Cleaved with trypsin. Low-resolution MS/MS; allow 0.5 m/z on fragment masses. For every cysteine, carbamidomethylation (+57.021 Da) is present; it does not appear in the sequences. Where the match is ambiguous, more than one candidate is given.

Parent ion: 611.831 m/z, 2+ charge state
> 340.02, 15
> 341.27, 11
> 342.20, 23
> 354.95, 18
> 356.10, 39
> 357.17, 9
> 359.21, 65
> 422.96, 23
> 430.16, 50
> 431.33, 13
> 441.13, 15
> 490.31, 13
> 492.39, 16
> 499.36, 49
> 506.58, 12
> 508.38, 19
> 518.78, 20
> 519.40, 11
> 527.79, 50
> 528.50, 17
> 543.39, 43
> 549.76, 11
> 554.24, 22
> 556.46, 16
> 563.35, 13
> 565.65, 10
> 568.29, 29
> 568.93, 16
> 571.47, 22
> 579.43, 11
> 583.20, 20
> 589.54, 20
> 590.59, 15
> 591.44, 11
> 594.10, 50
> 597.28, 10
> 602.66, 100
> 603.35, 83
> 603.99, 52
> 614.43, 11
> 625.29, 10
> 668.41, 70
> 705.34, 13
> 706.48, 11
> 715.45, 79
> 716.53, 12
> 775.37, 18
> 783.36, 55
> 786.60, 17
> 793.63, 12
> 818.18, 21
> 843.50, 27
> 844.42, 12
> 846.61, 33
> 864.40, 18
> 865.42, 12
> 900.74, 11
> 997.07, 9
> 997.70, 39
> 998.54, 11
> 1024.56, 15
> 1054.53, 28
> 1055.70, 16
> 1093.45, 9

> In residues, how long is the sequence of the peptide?
The peptide is 14 residues long.

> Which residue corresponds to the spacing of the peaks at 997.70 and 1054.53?
The two peaks differ by 56.83; this matches glycine (G), residue mass 57.02.

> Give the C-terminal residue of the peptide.
The residue is arginine (R).

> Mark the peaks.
[(359.21, "y3"), (430.16, "y4"), (543.39, "y5"), (614.43, "y6"), (715.45, "y7"), (786.60, "y8"), (843.50, "y9"), (997.70, "y11"), (499.36, "y11(2+)"), (1054.53, "y12"), (527.79, "y12(2+)"), (563.35, "y13(2+)"), (508.38, "b7"), (864.40, "b11"), (341.27, "y3-18"), (342.20, "y3-17"), (490.31, "b7-18"), (775.37, "b10-18"), (602.66, "p-18(2+)"), (431.33, "y4 isotope"), (716.53, "y7 isotope"), (844.42, "y9 isotope"), (865.42, "b11 isotope"), (998.54, "y11 isotope"), (1055.70, "y12 isotope")]

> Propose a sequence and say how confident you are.
PAGPGGATALAPSR
Probability: 0.99